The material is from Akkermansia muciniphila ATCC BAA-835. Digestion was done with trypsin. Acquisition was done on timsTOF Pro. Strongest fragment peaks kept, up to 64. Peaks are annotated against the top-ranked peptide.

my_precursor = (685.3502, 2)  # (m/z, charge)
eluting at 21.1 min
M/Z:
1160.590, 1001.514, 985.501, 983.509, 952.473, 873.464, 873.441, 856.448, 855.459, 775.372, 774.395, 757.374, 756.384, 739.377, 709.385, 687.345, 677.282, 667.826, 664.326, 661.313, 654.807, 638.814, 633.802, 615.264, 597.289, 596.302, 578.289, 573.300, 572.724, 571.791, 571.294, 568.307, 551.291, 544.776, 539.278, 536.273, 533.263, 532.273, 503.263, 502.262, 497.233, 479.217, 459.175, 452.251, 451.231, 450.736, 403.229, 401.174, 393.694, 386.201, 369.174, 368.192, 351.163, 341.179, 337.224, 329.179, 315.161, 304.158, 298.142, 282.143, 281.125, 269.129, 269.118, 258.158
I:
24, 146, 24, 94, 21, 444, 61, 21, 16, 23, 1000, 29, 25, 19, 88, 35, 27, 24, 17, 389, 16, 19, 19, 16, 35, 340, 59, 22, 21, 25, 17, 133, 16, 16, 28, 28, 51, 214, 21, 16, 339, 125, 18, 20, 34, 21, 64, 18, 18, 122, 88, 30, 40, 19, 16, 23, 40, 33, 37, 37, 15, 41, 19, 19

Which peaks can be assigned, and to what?
304.158 → y2
403.229 → y3
532.273 → y4
661.313 → y5
774.395 → y6
873.464 → y7
1001.514 → y8
544.776 → y9^2+
282.143 → b3
369.174 → b4
497.233 → b5
596.302 → b6
709.385 → b7
386.201 → y3-NH3
756.384 → y6-H2O
757.374 → y6-NH3
855.459 → y7-H2O
856.448 → y7-NH3
983.509 → y8-H2O
536.273 → y9-NH3^2+
571.294 → y10-H2O^2+
571.791 → y10-NH3^2+
351.163 → b4-H2O
479.217 → b5-H2O
578.289 → b6-H2O
341.179 → a4
568.307 → a6

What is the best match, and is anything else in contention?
{"[-17.0265]-QVASQVLEEVER": 0.99}